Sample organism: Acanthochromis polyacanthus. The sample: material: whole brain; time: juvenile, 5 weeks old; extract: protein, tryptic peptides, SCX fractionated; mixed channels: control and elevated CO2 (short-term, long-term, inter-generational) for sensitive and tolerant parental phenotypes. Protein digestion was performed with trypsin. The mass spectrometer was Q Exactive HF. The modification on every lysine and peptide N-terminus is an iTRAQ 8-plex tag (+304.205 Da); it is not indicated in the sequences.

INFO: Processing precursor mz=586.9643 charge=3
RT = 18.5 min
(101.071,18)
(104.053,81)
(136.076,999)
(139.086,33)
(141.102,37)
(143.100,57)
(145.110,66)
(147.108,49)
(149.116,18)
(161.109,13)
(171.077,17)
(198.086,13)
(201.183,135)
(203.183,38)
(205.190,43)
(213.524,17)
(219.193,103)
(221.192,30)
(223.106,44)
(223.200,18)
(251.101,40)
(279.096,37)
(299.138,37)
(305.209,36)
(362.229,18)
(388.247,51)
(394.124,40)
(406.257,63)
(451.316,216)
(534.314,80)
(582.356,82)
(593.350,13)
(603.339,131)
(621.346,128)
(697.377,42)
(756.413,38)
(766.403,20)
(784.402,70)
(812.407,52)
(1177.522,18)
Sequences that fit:
1. TQSYYDDMK 99%
Theoretical neutral mass: 1757.8756 Da
Error: -2.5 ppm
Bond coverage: 8 of 8
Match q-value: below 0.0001
Stretches of unproven order: none
Ions assigned:
ion	m/z
immonium Y	136.076
y1	451.316
b3-H2O	603.339
b3	621.346
y2	582.356
immonium M	104.053
b2	534.314
b4	784.402
b1	406.257
y4	812.407
int. SY-CO	223.106
y3	697.377
int. YDD	394.124
int. SY	251.101
a4	756.413
int. YD	279.096
cleaved tag	305.209
b4-H2O	766.403
b7	1177.522
immonium Q	101.071
a3	593.350